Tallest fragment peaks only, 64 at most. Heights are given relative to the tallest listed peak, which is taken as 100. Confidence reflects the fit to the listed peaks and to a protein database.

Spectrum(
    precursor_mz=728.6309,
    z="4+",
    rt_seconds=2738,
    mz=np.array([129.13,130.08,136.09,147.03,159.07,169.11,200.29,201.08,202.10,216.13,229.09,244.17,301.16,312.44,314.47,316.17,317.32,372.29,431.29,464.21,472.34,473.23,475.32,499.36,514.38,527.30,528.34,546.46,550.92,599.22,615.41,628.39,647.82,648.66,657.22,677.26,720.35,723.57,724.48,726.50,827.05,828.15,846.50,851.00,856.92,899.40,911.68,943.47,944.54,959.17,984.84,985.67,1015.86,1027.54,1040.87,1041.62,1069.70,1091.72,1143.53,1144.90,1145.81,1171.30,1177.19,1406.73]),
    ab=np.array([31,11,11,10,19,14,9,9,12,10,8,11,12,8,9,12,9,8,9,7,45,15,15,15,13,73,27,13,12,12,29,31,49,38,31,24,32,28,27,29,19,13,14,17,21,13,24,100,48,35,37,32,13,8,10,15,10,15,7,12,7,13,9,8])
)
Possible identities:
1. SRSPVPPAEKEAEKPAFFPAFPTEGPK - probable
Modified residues: none | Molecular formula: C135H203N33O39 | Calculated monoisotopic mass: 2910.4916 Da | Precursor error: +1.0 ppm | Intensity explained: 41% | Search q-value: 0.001 | Source protein: Nuclear receptor corepressor 2 (Ncor2, Q9WU42) | Position in protein: 1021-1047 | Observed mass: 2910.494 Da | Order not fixed by the main ion series: S1-V5, P7-F17, A20-F21, P22-E24, G25-P26
Explained peaks: 129.13 y1-H2O | 147.03 y1 | 216.13 a2 | 244.17 y2 or b2 | 301.16 y3 | 472.34 y9^2+ | 499.36 a5 | 527.30 b5 | 528.34 b5 iso1 | 628.39 y6 | 657.22 b18^3+ | 846.50 y8 | 911.68 b17^2+ | 943.47 y9 | 944.54 y9 iso1 | 984.84 b18^2+ | 1144.90 y21^2+

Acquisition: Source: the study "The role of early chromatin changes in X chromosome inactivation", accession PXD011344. Sample from Mus musculus. Recorded for this sample: strain: TX1072 female embryonic stem cell line or derived clone; material: embryonic stem cell nuclear extract; extract: anti-FLAG immunoprecipitation, on-bead digest. Proteolysis was carried out with trypsin. How were the spectra acquired? On Orbitrap Fusion, using HCD. The fragment scans are low resolution (about ±0.5 m/z).